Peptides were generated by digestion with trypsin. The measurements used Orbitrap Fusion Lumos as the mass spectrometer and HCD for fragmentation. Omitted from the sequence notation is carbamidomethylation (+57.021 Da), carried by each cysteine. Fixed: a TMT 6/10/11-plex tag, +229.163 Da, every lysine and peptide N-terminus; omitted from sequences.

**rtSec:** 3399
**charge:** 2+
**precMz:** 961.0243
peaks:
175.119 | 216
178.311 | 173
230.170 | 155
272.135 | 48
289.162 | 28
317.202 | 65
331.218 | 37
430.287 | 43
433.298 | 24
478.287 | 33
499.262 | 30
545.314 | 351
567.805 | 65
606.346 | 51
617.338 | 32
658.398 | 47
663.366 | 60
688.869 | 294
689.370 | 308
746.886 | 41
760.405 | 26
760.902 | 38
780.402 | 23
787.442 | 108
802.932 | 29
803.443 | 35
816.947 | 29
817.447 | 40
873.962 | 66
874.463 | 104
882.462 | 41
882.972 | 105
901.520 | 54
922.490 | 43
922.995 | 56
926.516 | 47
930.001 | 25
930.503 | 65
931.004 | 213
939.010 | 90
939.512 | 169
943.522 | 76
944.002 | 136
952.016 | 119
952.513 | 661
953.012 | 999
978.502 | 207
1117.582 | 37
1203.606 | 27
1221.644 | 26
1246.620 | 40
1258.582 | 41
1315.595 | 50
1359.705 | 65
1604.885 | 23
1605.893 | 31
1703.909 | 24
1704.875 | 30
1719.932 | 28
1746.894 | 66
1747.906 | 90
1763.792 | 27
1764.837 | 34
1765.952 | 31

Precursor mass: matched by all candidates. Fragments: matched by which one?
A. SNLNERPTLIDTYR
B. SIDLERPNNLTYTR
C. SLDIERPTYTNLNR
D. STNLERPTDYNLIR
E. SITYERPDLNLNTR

C
Matched b and y ions per candidate: 7 for A, 13 for B, 16 for C, 6 for D and 7 for E.

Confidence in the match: 99%
Peak identities: y1 (175.119) | y2 (289.162) | y5 (617.338) | y6 (780.402) | y8 (978.502) | y9++ (567.805) | y11++ (688.869) | y13++ (802.932) | b1 (317.202) | b2 (430.287) | b3 (545.314) | b4 (658.398) | b5 (787.442) | b11++ (760.405) | b12++ (816.947) | b13++ (873.962) | y2-NH3 (272.135) | y4-NH3 (499.262) | y9-NH3 (1117.582) | y10-NH3 (1246.620) | y11-NH3 (1359.705) | b6-NH3 (926.516) | parent-H2O++ (952.016) | parent-NH3++ (952.513) | tag ion (230.170) | y11++ M+1 (689.370) | b11++ M+1 (760.902) | b12++ M+1 (817.447) | b13++ M+1 (874.463) | parent-NH3++ M+1 (953.012)